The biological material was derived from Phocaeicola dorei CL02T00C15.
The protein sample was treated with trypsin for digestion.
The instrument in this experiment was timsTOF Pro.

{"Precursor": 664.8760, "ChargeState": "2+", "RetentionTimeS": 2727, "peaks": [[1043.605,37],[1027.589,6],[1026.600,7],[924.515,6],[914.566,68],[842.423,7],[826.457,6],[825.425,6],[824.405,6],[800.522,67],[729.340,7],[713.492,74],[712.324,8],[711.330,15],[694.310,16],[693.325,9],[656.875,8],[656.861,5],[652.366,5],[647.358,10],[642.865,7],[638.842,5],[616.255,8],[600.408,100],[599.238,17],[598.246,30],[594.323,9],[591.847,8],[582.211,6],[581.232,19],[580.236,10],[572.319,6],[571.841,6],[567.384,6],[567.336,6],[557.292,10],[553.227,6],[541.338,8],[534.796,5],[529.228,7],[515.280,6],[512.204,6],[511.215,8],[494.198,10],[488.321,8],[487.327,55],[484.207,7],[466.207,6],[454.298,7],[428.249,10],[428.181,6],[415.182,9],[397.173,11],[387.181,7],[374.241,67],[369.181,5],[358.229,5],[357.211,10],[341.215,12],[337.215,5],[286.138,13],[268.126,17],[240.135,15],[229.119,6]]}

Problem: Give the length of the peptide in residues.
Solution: 12 residues long.

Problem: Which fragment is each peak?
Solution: 229.119 (internal VE) | 268.126 (b3-H2O) | 286.138 (b3) | 341.215 (internal LIN) | 357.211 (y3-NH3) | 374.241 (y3) | 397.173 (b4-H2O) | 415.182 (b4) | 428.249 (internal NSIL) | 454.298 (internal ILIN) | 487.327 (y4) | 511.215 (b5-H2O) | 512.204 (b5-NH3) | 529.228 (b5) | 571.841 (y10 2+) | 591.847 (y11-NH3 2+) | 598.246 (b6-H2O) | 599.238 (b6-NH3) | 600.408 (y5) | 616.255 (b6) | 711.330 (b7-H2O) | 713.492 (y6) | 729.340 (b7) | 800.522 (y7) | 824.405 (b8-H2O) | 842.423 (b8) | 914.566 (y8) | 1043.605 (y9)

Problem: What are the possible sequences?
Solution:
1. EGVENSILINIK 0.99